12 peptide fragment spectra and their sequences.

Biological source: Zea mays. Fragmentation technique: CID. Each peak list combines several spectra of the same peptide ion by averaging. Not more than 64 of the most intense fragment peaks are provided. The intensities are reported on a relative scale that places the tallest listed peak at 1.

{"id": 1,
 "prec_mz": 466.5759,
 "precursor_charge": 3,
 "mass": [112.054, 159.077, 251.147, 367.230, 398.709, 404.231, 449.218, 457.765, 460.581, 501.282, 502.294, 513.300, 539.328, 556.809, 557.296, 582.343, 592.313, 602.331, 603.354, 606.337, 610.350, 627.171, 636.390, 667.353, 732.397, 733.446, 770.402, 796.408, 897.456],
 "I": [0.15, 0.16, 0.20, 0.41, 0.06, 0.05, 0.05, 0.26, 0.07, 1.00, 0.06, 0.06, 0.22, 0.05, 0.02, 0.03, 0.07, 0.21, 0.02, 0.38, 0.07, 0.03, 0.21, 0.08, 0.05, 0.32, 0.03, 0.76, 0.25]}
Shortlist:
1. DAVRAPGETPQTR (confidence 0.99)
Peaks accounted for: 404.231: y3 +QTR, 501.282: y4 +P, 251.147: y4^2, 602.331: y5 +T, 556.809: y10^2, 606.337: y11^2 +V, 513.300: b5, 610.350: b6 +P, 667.353: b7 +G, 796.408: b8 +E, 398.709: b8^2, 897.456: b9 +T, 449.218: b9^2, 770.402: y7-18, 592.313: b6-18, 159.077: a2, 582.343: a6, 460.581: precursor-18^3, 502.294: y4 iso1

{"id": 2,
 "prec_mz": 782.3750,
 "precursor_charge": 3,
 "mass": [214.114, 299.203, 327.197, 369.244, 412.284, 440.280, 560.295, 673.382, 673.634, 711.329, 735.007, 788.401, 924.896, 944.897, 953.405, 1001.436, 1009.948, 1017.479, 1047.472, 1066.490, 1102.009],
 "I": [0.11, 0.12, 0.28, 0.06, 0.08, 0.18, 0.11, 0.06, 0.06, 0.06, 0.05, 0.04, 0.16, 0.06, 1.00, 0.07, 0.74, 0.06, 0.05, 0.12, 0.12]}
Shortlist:
1. AAAILGSDEQDKENDDIAGEVGK (confidence 0.90)
Peaks accounted for: 560.295: y6, 673.382: y7 +I, 788.401: y8 +D, 1017.479: y10 +ND, 924.896: y17^2, 953.405: y18^2 +G, 1009.948: y19^2 +L, 1066.490: y20^2 +I, 711.329: y20^3, 1102.009: y21^2 +A, 735.007: y21^3, 214.114: b3 +AAA, 327.197: b4 +I, 440.280: b5 +L, 944.897: y18-17^2, 1001.436: y19-17^2, 299.203: a4, 412.284: a5, 369.244: internal-AAIL

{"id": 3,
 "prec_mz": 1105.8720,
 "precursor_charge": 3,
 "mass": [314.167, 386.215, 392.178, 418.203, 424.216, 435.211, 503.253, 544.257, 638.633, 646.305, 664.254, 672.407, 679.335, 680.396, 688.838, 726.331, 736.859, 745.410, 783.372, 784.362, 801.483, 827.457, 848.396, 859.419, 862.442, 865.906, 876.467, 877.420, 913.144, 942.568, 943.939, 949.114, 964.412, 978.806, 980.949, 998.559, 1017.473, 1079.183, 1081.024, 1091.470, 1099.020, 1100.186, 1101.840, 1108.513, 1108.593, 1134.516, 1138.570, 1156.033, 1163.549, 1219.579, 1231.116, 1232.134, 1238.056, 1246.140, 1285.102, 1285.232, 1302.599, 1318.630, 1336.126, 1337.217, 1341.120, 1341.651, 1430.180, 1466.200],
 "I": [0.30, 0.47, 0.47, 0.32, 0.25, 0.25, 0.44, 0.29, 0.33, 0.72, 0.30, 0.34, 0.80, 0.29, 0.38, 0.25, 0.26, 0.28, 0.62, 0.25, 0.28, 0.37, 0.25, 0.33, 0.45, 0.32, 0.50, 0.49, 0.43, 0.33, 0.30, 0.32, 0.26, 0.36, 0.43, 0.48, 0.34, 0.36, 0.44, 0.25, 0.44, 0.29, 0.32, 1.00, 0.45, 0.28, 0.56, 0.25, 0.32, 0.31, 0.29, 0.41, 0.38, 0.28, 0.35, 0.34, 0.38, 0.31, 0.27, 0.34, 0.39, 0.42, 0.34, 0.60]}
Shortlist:
1. DVVASYLEGGKPVDEGVEDAFELLHEVNER (confidence 0.90)
Peaks accounted for: 418.203: y3 +NER, 646.305: y5 +EV, 783.372: y6 +H, 392.178: y6^2, 1138.570: y9 +ELL, 1099.020: y19^2, 1341.120: y24^2, 1466.200: y26^2 +SY, 314.167: b3 +DVV, 877.420: b8, 859.419: b8-18, 1081.024: b21-17^2, 1100.186: precursor-17^3

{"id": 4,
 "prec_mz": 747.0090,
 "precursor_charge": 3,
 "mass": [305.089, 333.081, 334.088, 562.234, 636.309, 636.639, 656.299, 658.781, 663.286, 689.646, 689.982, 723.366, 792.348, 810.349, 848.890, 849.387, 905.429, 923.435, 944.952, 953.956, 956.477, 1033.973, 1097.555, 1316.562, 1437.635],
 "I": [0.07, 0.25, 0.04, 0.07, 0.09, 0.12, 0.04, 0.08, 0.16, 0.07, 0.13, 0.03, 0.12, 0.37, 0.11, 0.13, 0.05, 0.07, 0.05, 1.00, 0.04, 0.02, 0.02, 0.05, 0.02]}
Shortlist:
1. DGC[+57.0215]PIIFHDNFIFTQDDGK (confidence 0.99)
Peaks accounted for: 562.234: y5, 663.286: y6 +T, 810.349: y7 +F, 923.435: y8 +I, 792.348: y13^2, 848.890: y14^2 +I, 905.429: y15^2 +I, 953.956: y16^2 +P, 636.309: y16^3, 1033.973: y17^2 +C[+57.0215], 689.646: y17^3, 333.081: b3 +DGC[+57.0215], 656.299: b6 +PII, 1316.562: b11, 658.781: b11^2, 944.952: y16-18^2, 305.089: a3, 723.366: internal-PIIFHD, 334.088: b3 iso1, 636.639: y16^3 iso1, 689.982: y17^3 iso1, 849.387: y14^2 iso1

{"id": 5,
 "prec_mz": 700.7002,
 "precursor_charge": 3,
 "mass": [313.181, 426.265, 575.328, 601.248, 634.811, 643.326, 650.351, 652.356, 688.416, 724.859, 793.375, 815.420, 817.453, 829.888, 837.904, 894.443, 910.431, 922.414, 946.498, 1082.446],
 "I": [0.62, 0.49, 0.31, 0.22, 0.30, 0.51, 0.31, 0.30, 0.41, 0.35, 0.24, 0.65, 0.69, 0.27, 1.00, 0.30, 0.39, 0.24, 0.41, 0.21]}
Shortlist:
1. ALQLPEYPNQEELDTVLK (confidence 0.90)
Peaks accounted for: 575.328: y5, 688.416: y6 +L, 817.453: y7 +E, 946.498: y8 +E, 643.326: y11^2 +PNQ, 724.859: y12^2 +Y, 837.904: y14^2 +PE, 894.443: y15^2 +L, 313.181: b3 +ALQ, 426.265: b4 +L, 652.356: b6 +PE, 815.420: b7 +Y, 634.811: y11-17^2, 601.248: internal-PEYPN

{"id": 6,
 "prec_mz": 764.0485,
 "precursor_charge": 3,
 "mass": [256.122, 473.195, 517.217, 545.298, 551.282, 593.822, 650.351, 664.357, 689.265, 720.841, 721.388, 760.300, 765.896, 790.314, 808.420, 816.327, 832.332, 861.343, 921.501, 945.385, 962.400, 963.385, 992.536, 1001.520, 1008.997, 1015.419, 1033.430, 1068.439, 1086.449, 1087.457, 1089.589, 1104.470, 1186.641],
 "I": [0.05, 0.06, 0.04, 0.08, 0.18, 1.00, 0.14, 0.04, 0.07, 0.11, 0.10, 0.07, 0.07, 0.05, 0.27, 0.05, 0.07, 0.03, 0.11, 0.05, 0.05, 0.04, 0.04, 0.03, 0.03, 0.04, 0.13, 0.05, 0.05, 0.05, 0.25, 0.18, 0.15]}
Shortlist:
1. ATTPDSSSSQAAPPALSAVYVNR (confidence 0.99)
Peaks accounted for: 551.282: y4, 650.351: y5 +V, 721.388: y6 +A, 808.420: y7 +S, 921.501: y8 +L, 992.536: y9 +A, 1089.589: y10 +P, 545.298: y10^2, 1186.641: y11 +P, 593.822: y11^2, 1008.997: y20^2, 962.400: b10, 1033.430: b11 +A, 1104.470: b12 +A, 256.122: b3-18, 816.327: b9-18, 1015.419: b11-18, 1086.449: b12-18, 1087.457: b12-18 iso1

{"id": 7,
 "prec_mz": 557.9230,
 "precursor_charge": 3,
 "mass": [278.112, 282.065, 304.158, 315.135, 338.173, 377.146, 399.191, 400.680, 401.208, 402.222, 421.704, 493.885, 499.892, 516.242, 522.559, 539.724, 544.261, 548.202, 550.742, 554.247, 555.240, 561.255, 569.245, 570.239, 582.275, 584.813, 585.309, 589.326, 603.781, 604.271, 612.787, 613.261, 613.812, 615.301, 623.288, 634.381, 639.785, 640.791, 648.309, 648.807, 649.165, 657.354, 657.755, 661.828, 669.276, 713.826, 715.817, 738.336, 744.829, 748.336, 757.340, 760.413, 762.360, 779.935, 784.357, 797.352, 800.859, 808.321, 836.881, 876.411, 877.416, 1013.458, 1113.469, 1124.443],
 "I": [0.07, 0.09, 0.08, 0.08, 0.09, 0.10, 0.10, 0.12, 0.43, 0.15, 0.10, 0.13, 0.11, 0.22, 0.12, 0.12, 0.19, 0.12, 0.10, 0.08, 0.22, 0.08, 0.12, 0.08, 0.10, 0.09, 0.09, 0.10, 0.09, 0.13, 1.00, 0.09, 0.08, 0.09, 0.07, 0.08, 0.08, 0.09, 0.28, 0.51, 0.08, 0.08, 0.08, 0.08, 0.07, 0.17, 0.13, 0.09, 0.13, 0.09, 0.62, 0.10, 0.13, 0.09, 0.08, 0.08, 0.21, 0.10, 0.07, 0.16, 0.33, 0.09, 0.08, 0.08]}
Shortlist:
1. ASSMAPNHNFVDPER (confidence 0.99)
Peaks accounted for: 304.158: y2 +ER, 401.208: y3 +P, 516.242: y4 +D, 615.301: y5 +V, 762.360: y6 +F, 876.411: y7 +N, 1013.458: y8 +H, 612.787: y10^2 +PN, 648.309: y11^2 +A, 713.826: y12^2 +M, 757.340: y13^2 +S, 800.859: y14^2 +S, 377.146: b4, 603.781: y10-18^2, 604.271: y10-17^2, 639.785: y11-17^2, 748.336: y13-18^2, 570.239: b11-17^2

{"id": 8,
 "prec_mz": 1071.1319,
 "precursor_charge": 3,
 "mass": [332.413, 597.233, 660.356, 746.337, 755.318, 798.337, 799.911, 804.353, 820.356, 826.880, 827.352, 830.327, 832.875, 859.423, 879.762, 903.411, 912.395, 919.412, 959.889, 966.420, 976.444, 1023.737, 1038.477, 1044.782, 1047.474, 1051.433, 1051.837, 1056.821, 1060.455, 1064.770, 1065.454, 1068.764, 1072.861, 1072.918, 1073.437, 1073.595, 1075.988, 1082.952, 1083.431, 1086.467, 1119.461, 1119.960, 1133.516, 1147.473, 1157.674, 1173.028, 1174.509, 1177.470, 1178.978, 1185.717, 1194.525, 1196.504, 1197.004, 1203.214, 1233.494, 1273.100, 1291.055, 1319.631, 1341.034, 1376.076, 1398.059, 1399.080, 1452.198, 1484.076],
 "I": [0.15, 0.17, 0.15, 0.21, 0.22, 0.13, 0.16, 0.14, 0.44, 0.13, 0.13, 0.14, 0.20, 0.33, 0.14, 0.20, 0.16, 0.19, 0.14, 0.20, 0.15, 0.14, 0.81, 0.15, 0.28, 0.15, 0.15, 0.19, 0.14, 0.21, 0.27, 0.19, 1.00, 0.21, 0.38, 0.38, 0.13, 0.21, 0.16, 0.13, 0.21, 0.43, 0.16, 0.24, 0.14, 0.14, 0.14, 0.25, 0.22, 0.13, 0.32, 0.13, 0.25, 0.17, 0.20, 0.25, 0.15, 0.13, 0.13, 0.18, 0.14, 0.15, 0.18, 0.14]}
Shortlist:
1. C[+57.0215]STIGNILDQGHC[+57.0215]GSC[+57.0215]WAFGAVEC[+57.0215]LQDR (confidence 0.90)
Peaks accounted for: 820.356: y6, 919.412: y7 +V, 1047.474: y9 +GA, 1194.525: y10 +F, 1119.461: y19^2, 1233.494: y21^2 +LD, 746.337: b7, 859.423: b8 +L, 1082.952: b19^2, 1196.504: b22^2 +GAV, 1341.034: b24^2 +EC[+57.0215], 1065.454: precursor-17^3, 1119.960: y19^2 iso1, 1197.004: b22^2 iso1

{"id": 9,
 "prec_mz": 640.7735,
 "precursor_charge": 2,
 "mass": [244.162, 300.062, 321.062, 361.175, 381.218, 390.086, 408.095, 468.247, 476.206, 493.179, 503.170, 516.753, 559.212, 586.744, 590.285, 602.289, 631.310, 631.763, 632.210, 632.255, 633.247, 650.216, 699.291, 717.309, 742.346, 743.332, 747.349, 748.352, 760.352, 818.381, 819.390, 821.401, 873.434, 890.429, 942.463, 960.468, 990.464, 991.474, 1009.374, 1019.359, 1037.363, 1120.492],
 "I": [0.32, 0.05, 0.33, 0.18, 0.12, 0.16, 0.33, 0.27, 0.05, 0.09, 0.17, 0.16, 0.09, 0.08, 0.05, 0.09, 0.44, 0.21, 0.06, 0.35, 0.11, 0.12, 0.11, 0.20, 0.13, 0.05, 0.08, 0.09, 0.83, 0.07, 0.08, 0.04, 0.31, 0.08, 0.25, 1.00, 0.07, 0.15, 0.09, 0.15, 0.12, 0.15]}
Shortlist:
1. C[+57.0215]C[+57.0215]SIEYSHPK (confidence 0.99)
Peaks accounted for: 244.162: y2 +PK, 381.218: y3 +H, 468.247: y4 +S, 631.310: y5 +Y, 760.352: y6 +E, 873.434: y7 +I, 960.468: y8 +S, 1120.492: y9 +C[+57.0215], 321.062: b2 +C[+57.0215]C[+57.0215], 408.095: b3 +S, 650.216: b5 +IE, 1037.363: b8 +YSH, 742.346: y6-18, 743.332: y6-17, 390.086: b3-18, 503.170: b4-18, 632.210: b5-18, 1019.359: b8-18, 1009.374: a8, 631.763: precursor-18^2, 632.255: precursor-17^2

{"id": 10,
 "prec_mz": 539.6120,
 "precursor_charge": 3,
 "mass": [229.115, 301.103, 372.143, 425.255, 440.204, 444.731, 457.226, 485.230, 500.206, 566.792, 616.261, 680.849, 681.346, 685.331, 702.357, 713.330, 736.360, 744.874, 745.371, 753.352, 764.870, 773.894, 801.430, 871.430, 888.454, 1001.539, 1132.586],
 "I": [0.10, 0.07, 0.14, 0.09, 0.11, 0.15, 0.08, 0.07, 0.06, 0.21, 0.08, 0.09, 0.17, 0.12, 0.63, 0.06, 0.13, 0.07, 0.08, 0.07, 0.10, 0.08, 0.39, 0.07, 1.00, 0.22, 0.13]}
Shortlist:
1. AGQDIMISVYNIHR (confidence 0.99)
Peaks accounted for: 425.255: y3 +IHR, 702.357: y5 +YN, 801.430: y6 +V, 888.454: y7 +S, 444.731: y7^2, 1001.539: y8 +I, 1132.586: y9 +M, 566.792: y9^2, 680.849: y11^2 +DI, 744.874: y12^2 +Q, 372.143: b4, 485.230: b5 +I, 616.261: b6 +M, 685.331: y5-17, 871.430: y7-17, 736.360: y12-17^2, 764.870: y13-17^2, 713.330: b13-17^2, 457.226: a5, 229.115: internal-DI, 745.371: y12^2 iso1

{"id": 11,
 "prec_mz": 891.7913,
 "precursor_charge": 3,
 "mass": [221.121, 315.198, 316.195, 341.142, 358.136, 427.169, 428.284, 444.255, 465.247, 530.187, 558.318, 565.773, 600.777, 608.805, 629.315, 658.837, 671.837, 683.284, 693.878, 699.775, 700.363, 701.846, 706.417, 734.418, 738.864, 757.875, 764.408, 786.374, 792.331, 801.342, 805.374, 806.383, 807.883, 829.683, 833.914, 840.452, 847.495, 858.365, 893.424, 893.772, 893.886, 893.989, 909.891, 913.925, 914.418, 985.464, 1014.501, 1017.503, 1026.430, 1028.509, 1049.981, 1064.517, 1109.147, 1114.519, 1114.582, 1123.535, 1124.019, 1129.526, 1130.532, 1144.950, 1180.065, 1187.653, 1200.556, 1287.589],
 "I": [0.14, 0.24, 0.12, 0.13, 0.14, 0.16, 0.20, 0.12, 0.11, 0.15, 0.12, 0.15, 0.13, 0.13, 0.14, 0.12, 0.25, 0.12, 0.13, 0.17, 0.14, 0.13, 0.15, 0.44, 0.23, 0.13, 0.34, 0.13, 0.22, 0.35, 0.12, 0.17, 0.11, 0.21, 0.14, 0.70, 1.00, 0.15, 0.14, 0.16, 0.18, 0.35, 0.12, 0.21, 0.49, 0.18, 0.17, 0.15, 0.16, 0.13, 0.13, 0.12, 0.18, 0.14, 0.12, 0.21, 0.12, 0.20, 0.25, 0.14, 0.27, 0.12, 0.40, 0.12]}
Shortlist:
1. AHADLLLIPDVDLSAC[+57.0215]EPWELPAK (confidence 0.90)
Peaks accounted for: 315.198: y3 +PAK, 428.284: y4 +L, 840.452: y7 +PWE, 1129.526: y9 +C[+57.0215]E, 1200.556: y10 +A, 600.777: y10^2, 1287.589: y11 +S, 807.883: y14^2 +VDL, 913.925: y16^2 +PD, 734.418: b7, 847.495: b8 +I, 693.878: b13^2, 1123.535: b20^2, 1180.065: b21^2 +L, 1114.519: b20-18^2, 706.417: a7, 1124.019: b20^2 iso1, 1130.532: y9 iso1

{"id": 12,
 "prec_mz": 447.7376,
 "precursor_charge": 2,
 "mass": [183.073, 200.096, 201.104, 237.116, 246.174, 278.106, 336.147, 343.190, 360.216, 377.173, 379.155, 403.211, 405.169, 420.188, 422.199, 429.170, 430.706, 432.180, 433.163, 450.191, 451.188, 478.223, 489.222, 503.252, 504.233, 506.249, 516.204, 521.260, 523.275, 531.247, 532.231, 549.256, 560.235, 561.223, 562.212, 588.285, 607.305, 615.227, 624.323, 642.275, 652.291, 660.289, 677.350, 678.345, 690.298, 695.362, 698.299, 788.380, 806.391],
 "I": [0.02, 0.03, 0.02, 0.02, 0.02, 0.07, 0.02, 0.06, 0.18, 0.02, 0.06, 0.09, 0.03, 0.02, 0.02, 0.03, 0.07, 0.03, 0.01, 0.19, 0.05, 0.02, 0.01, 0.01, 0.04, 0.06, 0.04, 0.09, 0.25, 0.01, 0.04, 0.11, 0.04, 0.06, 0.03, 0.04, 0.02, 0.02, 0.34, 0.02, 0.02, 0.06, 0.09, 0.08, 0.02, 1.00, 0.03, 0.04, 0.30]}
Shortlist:
1. AQATYNVK (confidence 0.99)
Peaks accounted for: 246.174: y2 +VK, 360.216: y3 +N, 523.275: y4 +Y, 624.323: y5 +T, 695.362: y6 +A, 200.096: b2 +AQ, 343.190: y3-17, 506.249: y4-17, 607.305: y5-17, 677.350: y6-18, 678.345: y6-17, 806.391: y7-17, 403.211: y7-18^2, 183.073: b2-17, 278.106: internal-YN, 336.147: internal-ATY, 377.173: internal-YNV, 379.155: internal-TYN, 450.191: internal-ATYN, 478.223: internal-TYNV, 451.188: internal-ATYN iso1